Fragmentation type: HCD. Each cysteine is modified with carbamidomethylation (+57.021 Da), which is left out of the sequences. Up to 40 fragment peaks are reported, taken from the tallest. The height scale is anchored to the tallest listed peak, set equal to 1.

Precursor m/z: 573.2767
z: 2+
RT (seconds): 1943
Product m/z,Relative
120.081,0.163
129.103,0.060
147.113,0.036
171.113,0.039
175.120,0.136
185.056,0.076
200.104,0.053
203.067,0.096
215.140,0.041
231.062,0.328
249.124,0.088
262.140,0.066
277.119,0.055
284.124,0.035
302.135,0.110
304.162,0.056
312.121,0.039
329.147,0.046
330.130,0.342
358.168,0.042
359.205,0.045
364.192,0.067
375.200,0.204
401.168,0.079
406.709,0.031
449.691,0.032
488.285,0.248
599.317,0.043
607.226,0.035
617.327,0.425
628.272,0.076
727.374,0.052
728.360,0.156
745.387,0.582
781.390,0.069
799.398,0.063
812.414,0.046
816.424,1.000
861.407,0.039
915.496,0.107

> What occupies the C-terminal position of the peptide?
Arginine [R].

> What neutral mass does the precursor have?
1144.539 Da, which is the difference m/z − 1.00728 multiplied by 2.

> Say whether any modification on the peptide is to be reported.
No, none to report.

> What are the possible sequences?
DDVAQEIAER (almost certain, 99%)

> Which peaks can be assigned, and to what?
int VA at 171.113 | y1 at 175.120 | int AQ at 200.104 | a2 at 203.067 | b2 at 231.062 | a3 at 302.135 | y2 at 304.162 | b3-H2O at 312.121 | int AQE at 329.147 | b3 at 330.130 | y6-H2O 2+ at 364.192 | y3 at 375.200 | b4 at 401.168 | y4 at 488.285 | y5-H2O at 599.317 | y5 at 617.327 | y6-H2O at 727.374 | y6-NH3 at 728.360 | y6 at 745.387 | y7-NH3 at 799.398 | y7 at 816.424 | y8 at 915.496

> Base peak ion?
The signal at m/z 816.424 is annotated y7: the last 7 residues (AQEIAER), charge 1+.

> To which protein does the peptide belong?
Protein O-glucosyltransferase 1 (POGLUT1, Q8NBL1), residues 332 to 341.